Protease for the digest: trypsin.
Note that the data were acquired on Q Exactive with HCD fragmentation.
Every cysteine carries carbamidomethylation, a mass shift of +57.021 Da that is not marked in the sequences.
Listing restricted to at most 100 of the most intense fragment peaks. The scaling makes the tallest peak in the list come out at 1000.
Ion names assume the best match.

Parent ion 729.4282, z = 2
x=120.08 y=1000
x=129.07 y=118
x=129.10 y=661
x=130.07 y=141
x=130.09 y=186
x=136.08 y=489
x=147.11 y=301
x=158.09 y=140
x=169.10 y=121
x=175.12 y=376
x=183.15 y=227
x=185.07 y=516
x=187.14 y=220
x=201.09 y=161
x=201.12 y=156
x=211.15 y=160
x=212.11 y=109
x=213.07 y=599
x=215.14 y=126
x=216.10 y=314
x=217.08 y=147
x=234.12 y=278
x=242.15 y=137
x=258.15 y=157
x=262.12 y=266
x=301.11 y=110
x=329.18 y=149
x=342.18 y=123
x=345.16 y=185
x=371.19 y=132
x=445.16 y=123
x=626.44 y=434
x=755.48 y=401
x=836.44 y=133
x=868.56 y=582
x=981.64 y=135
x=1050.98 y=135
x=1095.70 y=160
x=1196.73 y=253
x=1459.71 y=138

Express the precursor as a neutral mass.
1456.842 Da = 2 × (m/z − 1.00728).

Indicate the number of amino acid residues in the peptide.
Residues: 12.

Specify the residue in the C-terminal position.
R, arginine.

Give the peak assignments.
y1+ (175.12) | y5+ (626.44) | y6+ (755.48) | y7+ (868.56) | y8+ (981.64) | y9+ (1095.70) | y10+ (1196.73) | b2+ (262.12) | y1-NH3+ (158.09) | b3-H2O+ (345.16) | a2+ (234.12) | int PI-CO (183.15) | int PI (211.15) | int TN (216.10) | int TNI (329.18) | Imm-F (120.08)

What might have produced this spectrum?
NFTNILEPIIKR
Confidence: 99%

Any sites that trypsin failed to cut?
It contains 1, located after K11.

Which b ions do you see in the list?
b2.

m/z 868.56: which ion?
The signal at m/z 868.56 is annotated y7+: the last 7 residues (LEPIIKR), charge 1+.

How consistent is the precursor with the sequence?
Calculated m/z: 729.4274; error: +1.1 ppm.